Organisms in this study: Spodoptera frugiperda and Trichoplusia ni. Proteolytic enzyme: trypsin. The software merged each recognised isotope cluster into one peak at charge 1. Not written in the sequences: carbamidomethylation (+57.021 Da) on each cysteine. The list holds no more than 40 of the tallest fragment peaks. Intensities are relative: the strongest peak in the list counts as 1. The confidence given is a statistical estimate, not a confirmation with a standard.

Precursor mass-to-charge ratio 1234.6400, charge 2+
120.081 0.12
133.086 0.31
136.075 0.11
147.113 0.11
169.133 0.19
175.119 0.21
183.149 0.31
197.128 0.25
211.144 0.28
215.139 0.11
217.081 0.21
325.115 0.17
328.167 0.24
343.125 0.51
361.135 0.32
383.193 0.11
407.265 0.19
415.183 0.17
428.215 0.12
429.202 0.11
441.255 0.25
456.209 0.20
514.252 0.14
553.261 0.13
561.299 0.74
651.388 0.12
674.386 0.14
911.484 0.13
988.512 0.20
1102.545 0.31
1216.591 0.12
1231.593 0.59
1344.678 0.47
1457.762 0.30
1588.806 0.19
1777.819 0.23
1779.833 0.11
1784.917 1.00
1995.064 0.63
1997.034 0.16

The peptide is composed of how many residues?
Residues: 23.

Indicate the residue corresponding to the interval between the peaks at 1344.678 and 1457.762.
The separation is 113.084, consistent with leucine or isoleucine (L/I) at residue mass 113.084.

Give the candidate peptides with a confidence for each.
TDGSIPLPVMLIENGEQLPTTSR
Confidence: high, 99%

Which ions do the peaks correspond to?
internal PV-CO 169.133; y1 175.119; internal IP-CO 183.149; internal PV 197.128; internal IP 211.144; b2 217.081; internal PVM 328.167; b4-H2O 343.125; b4 361.135; internal PLPV 407.265; internal GEQL 428.215; internal LPVM 441.255; b5-H2O 456.209; b6-H2O 553.261; y5 561.299; internal PLPVML 651.388; y6 674.386; y9 988.512; y10 1102.545; y11 1231.593; y12 1344.678; y13 1457.762; y14 1588.806; y16 1784.917; y18 1995.064

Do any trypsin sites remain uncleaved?
There are none.

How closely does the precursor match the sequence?
By calculation the m/z is 1234.6387, which means an error of +1.1 ppm.